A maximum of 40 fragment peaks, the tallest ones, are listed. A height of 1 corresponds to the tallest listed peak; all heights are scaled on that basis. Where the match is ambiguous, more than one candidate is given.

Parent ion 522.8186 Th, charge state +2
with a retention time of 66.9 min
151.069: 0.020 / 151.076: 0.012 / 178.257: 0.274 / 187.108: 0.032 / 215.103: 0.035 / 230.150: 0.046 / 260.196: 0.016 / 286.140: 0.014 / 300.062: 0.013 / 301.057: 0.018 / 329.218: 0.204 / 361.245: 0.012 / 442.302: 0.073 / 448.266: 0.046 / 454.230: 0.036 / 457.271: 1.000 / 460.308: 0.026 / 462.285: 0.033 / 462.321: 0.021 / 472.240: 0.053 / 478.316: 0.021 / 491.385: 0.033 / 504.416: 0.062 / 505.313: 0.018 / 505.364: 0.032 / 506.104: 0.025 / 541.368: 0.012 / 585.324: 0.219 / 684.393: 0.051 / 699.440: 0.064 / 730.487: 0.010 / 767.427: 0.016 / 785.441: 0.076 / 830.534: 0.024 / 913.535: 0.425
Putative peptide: DVASVIVTKL - high
Modified residues: none | Precursor mass error: -0.0 ppm | Bonds covered: 7 of 9 | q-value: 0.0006 | From protein: Signal recognition particle subunit SRP54 (SRP54, P61011) | Position in protein: 241-250
What each peak is:
187.11: a2
215.10: b2
230.15: internal-TK
260.20: y2
286.14: b3
329.22: internal-VTK
361.25: y3
442.30: y4-H2O
448.27: b9-H2O²⁺
454.23: b5-H2O
457.27: b9²⁺
472.24: b5
585.32: b6
684.39: b7
767.43: b8-H2O
785.44: b8
830.53: y8
913.54: b9

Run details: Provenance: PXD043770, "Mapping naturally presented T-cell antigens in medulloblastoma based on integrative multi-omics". The sample was prepared from Homo sapiens. Sample conditions: material: brain tumor tissue; clinical group: medulloblastoma; extract: HLA class I immunoprecipitation (W6/32). Measurement was carried out with no protease digestion. Which instrument and fragmentation? Orbitrap Fusion Lumos and CID.